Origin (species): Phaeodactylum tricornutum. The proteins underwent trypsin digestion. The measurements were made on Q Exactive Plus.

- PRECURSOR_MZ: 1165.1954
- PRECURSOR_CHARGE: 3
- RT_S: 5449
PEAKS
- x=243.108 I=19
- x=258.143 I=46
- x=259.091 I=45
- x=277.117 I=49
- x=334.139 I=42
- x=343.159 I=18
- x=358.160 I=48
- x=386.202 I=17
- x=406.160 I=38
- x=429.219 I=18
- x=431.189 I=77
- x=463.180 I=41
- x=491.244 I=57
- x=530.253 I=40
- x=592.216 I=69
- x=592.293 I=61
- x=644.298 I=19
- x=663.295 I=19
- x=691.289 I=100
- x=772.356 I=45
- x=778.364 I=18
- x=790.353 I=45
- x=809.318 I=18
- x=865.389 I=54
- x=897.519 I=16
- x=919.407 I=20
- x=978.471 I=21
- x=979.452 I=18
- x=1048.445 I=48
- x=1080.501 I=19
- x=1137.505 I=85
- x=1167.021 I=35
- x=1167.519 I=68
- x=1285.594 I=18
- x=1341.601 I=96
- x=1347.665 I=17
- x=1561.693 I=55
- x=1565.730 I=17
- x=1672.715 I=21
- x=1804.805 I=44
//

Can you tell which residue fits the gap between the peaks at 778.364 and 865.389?
The match is serine (S): gap 87.025, residue mass 87.032.

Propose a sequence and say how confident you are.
{"DAFEEVVEEIPGFEVNQGYGFGTNSWTSEQK": "very high"}

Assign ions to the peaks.
691.289 [b6], 1341.601 [y12], 1137.505 [y10], 431.189 [internal PGFE], 592.216 [b5], 1167.519 [y21^2+ iso1], 592.293 [y5], 491.244 [y4], 1561.693 [y14], 865.389 [y7], 277.117 [internal FE], 1048.445 [b9], 358.160 [internal EEV], 258.143 [y2-NH3], 259.091 [internal EE], 772.356 [b7-H2O], 790.353 [b7], 1804.805 [b16], 334.139 [b3], 463.180 [b4], 406.160 [internal FEE], 1167.021 [y21^2+], 1672.715 [y15-NH3], 919.407 [b8], 663.295 [a6], 644.298 [internal PGFEVN], 1080.501 [y9], 243.108 [internal NQ], 343.159 [internal EVN], 778.364 [y6], 979.452 [y8], 386.202 [y3-H2O]

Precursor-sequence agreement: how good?
Taking 1165.1951 as the calculated m/z, the error equals +0.3 ppm.